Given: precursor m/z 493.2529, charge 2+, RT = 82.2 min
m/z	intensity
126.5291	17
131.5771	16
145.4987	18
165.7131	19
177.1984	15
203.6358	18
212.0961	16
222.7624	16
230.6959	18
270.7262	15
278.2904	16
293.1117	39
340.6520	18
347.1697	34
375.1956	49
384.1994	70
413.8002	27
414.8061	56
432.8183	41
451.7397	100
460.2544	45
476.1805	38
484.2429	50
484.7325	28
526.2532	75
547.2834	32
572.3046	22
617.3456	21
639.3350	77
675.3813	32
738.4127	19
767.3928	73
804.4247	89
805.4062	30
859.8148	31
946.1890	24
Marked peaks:
293.11	y2-H2O
347.17	b3
375.20	y6-H2O^2+
384.20	y6^2+
460.25	b4
484.24	prec-H2O^2+
526.25	y4
547.28	b5
639.34	y5
675.38	b6
767.39	y6
804.42	b7
Match: AFQISKEY - 99%
Mods: none | Elemental formula: C46H68N10O14 | Calculated monoisotopic mass: 984.4916 Da | Mass error: -0.4 ppm | Intensity explained: 51% | Backbone bonds with an ion: 6 of 7 | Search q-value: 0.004 | Measured neutral mass: 984.491 Da

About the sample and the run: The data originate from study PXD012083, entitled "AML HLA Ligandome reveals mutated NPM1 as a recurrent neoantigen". The sample material stems from Homo sapiens. The sample: material: peripheral blood mononuclear cells; clinical group: acute myeloid leukemia; extract: HLA-bound peptides (immunoprecipitation). Keep in mind that nobody digested this sample with a protease before measuring it. The technique used to fragment the peptides was CID.